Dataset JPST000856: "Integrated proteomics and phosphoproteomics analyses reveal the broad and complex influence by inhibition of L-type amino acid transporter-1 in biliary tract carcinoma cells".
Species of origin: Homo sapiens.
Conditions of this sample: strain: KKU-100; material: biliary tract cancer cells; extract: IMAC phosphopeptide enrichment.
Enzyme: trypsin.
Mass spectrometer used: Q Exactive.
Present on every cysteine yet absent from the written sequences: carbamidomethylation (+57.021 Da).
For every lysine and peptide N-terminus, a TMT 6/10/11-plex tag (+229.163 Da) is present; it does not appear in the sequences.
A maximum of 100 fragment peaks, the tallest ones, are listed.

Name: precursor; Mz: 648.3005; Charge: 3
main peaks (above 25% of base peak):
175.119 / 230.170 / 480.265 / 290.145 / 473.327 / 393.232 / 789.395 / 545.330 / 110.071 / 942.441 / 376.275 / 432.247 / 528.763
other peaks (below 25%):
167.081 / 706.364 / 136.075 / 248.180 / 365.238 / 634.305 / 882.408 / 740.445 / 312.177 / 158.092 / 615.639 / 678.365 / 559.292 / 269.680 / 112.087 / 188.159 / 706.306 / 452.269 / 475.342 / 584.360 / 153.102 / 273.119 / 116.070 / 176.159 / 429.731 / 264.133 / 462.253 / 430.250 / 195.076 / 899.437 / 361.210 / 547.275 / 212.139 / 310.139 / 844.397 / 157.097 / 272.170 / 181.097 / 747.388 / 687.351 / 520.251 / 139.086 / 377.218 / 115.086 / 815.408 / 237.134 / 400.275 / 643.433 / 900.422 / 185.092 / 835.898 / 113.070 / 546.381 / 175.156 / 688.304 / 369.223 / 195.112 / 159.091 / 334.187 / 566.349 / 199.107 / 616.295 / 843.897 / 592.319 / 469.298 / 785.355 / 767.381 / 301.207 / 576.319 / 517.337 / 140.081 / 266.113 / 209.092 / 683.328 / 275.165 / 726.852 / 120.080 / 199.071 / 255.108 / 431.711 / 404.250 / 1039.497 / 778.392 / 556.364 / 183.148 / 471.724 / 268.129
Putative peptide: YSPET(+79.97)PPRWTEDR - high
Modifications: phosphorylation on T5
Formula: C80[13C]4H125N21[15N]O29P
Share of listed intensity explained: 48%
Bonds covered: 7 of 12
Observed mass: 1941.880 Da
Order taken from the database: P3-E4, R8-E11
Annotated peaks: {"175.119": "y1", "230.170": "whole tag", "480.265": "b2", "290.145": "y2", "393.232": "b1", "789.395": "b5-H3PO4", "942.441": "y7-NH3", "528.763": "y8^2+", "706.364": "b4", "136.075": "immonium Y", "365.238": "a1", "158.092": "y1-NH3", "615.639": "precursor-H3PO4^3+", "678.365": "a4", "112.087": "immonium R-NH3", "452.269": "a2", "273.119": "y2-NH3", "462.253": "b2-H2O", "844.397": "y6-H2O", "520.251": "y8-NH3^2+", "835.898": "b12-H3PO4^2+", "688.304": "y5-H2O", "159.091": "immonium W", "785.355": "int(PRWTED)", "767.381": "int(PPRWTE)", "683.328": "y11-H3PO4^2+", "726.852": "y12-H3PO4^2+", "431.711": "y6^2+", "1039.497": "y8-NH3", "778.392": "b11-H3PO4^2+", "471.724": "y7-NH3^2+"}